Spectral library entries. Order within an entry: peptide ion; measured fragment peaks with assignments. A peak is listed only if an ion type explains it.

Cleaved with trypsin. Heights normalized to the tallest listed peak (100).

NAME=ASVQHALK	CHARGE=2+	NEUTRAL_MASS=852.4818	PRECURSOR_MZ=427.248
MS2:
• 60.045 — 4 immonium S,
• 72.081 — 100 immonium V,
• 84.044 — 3 immonium Q-NH3,
• 84.081 — 59 immonium K-NH3,
• 86.097 — 40 immonium L/I,
• 101.071 — 16 immonium Q,
• 101.107 — 3 immonium K,
• 110.071 — 20 immonium H,
• 129.102 — 54 y1-H2O,
• 130.086 — 37 y1-NH3,
• 131.082 — 43 a2,
• 141.066 — 3 b2-H2O,
• 147.113 — 70 y1,
• 159.077 — 35 b2,
• 159.113 — 36 int(SV-CO),
• 169.097 — 5 int(SV-H2O),
• 187.107 — 10 int(SV),
• 209.104 — 22 int(HA),
• 228.134 — 4 int(VQ),
• 240.134 — 13 b3-H2O,
• 260.197 — 16 y2,
• 266.123 — 3 int(QH),
• 290.166 — 2 y5-NH3^2,
• 315.166 — 2 int(SVQ),
• 322.188 — 8 int(HAL),
• 331.234 — 13 y3,
• 337.162 — 11 int(QHA),
• 348.213 — 16 y6^2,
• 365.196 — 9 int(VQH),
• 391.729 — 32 y7^2,
• 418.244 — 3 precursor-H2O^2,
• 436.230 — 8 int(VQHA),
• 452.227 — 3 int(SVQH),
• 468.294 — 30 y4,
• 495.268 — 4 a5,
• 523.260 — 9 b5,
• 579.327 — 22 y5-NH3,
• 594.300 — 5 b6,
• 596.353 — 26 y5,
• 695.420 — 17 y6,
• 707.386 — 3 b7,
• 782.450 — 9 y7
$$$$
Confidence: 99%

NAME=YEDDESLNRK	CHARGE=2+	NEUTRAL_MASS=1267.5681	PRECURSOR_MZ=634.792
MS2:
• 129.102 — 39 y1-H2O,
• 136.076 — 100 immonium Y,
• 265.118 — 76 a2,
• 293.113 — 36 b2,
• 417.249 — 6 y3,
• 488.739 — 18 y8^2,
• 553.257 — 6 y9^2,
• 553.760 — 8 y9^2 isotope,
• 617.375 — 21 y5,
• 746.412 — 20 y6,
• 861.435 — 8 y7,
• 976.474 — 35 y8,
• 1105.501 — 7 y9
$$$$
Confidence: 99%

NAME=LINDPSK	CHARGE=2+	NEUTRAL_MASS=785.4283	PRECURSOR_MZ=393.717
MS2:
• 86.098 — 31 immonium L/I,
• 129.103 — 25 y1-H2O,
• 147.112 — 12 y1,
• 199.177 — 48 a2,
• 216.133 — 5 y2-H2O,
• 227.175 — 17 b2,
• 234.143 — 25 y2,
• 313.183 — 4 y3-H2O,
• 331.196 — 46 y3,
• 446.231 — 6 y4,
• 543.235 — 7 y5-NH3,
• 560.266 — 100 y5,
• 640.325 — 4 b6,
• 673.346 — 30 y6
$$$$
Confidence: 90%

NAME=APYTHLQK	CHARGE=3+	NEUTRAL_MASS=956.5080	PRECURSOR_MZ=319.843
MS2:
• 70.065 — 100 immonium P,
• 74.060 — 4 y1^2,
• 84.044 — 7 immonium Q-NH3,
• 84.081 — 24 immonium K-NH3,
• 86.096 — 34 immonium L/I,
• 101.071 — 6 immonium Q,
• 110.071 — 17 immonium H,
• 129.102 — 24 y1-H2O,
• 130.086 — 13 y1-NH3,
• 136.076 — 27 immonium Y,
• 141.102 — 14 a2,
• 147.113 — 18 y1,
• 169.097 — 4 b2,
• 221.104 — 4 int(TH-H2O),
• 223.156 — 5 int(HL-CO),
• 233.128 — 19 int(PY-CO),
• 237.123 — 5 int(YT-CO),
• 239.114 — 8 int(TH),
• 242.150 — 4 int(LQ),
• 251.150 — 8 int(HL),
• 257.161 — 6 y2-H2O,
• 258.144 — 8 y2-NH3,
• 261.124 — 5 int(PY),
• 263.161 — 6 y4^2,
• 265.119 — 3 int(YT),
• 275.173 — 4 y2,
• 296.164 — 32 y7^3,
• 313.684 — 9 y5^2,
• 352.198 — 8 int(THL),
• 379.209 — 3 int(HLQ),
• 384.167 — 2 int(YTH-H2O),
• 388.255 — 8 y3,
• 395.215 — 11 y6^2,
• 402.177 — 7 int(YTH),
• 443.741 — 6 y7^2,
• 480.256 — 3 int(THLQ),
• 499.229 — 5 int(PYTH),
• 525.315 — 9 y4,
• 612.316 — 2 int(PYTHL),
• 626.362 — 11 y5,
• 789.423 — 6 y6
$$$$
Confidence: 99%

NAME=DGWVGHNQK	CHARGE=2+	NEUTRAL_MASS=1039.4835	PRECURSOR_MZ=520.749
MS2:
• 84.082 — 22 immonium K-NH3,
• 110.073 — 15 immonium H,
• 147.115 — 15 y1,
• 159.091 — 33 immonium W,
• 341.130 — 16 b3-H2O,
• 359.139 — 62 b3,
• 389.214 — 25 y3,
• 434.723 — 18 y7^2,
• 511.740 — 18 precursor-H2O^2,
• 526.273 — 33 y4,
• 566.267 — 27 y5-NH3,
• 583.290 — 100 y5,
• 682.375 — 33 y6,
• 766.316 — 12 b7,
• 925.470 — 47 y8
$$$$
Confidence: 90%

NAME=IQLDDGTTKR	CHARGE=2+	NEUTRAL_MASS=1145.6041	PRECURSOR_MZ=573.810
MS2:
• 84.045 — 1 immonium Q-NH3,
• 86.096 — 100 immonium L/I,
• 101.071 — 1 immonium Q,
• 175.119 — 13 y1,
• 214.155 — 8 a2,
• 225.123 — 18 b2-NH3,
• 242.150 — 66 b2,
• 281.669 — 1 y5^2,
• 303.214 — 2 y2,
• 339.183 — 5 y6^2,
• 355.234 — 4 b3,
• 396.695 — 2 y7^2,
• 404.264 — 1 y3,
• 453.237 — 9 y8^2,
• 505.311 — 1 y4,
• 508.262 — 20 y9-H2O^2,
• 508.757 — 32 y9-NH3^2,
• 517.268 — 9 y9^2,
• 562.330 — 25 y5,
• 677.357 — 22 y6,
• 774.378 — 1 y7-H2O,
• 792.384 — 34 y7,
• 887.452 — 3 y8-H2O,
• 905.469 — 76 y8,
• 1016.505 — 6 y9-NH3,
• 1033.530 — 4 y9
$$$$
Confidence: 99%